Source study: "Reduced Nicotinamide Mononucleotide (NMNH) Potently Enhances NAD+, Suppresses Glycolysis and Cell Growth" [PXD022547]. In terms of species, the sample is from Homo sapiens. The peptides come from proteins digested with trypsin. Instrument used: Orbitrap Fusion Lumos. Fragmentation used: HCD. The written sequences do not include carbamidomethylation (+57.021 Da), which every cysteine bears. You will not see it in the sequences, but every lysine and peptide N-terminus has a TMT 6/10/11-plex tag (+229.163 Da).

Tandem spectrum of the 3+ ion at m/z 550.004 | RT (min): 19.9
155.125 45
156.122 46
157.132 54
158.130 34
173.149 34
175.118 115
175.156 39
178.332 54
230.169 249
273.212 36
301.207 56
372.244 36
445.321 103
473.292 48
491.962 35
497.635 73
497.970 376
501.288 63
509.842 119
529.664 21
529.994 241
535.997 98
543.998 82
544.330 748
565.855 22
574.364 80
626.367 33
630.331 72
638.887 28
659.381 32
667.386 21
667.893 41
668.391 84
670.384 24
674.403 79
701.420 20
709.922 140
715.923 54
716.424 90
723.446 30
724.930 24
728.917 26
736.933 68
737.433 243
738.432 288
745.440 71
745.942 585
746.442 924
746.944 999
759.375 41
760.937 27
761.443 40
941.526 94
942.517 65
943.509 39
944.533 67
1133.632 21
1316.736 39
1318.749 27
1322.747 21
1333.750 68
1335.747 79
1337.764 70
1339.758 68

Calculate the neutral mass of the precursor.
M = (m/z − 1.00728) × 3 = 1646.990 Da.

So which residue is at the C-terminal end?
R (arginine).

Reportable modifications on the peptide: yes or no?
No, none.

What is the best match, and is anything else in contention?
1. AAEEEKKR	0.99

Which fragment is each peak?
175.118 y1 | 230.169 whole tag | 273.212 a1 | 301.207 b1 | 372.244 b2 | 445.321 y3^2+ | 473.292 a3 | 501.288 b3 | 509.842 y4^2+ | 543.998 precursor-18^3+ | 544.330 precursor-17^3+ | 565.855 y5-17^2+ | 574.364 y5^2+ | 630.331 b4 | 638.887 y6^2+ | 674.403 y7^2+ | 759.375 b5

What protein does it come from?
Switch-associated protein 70 (SWAP70, Q9UH65), residues 369 to 376.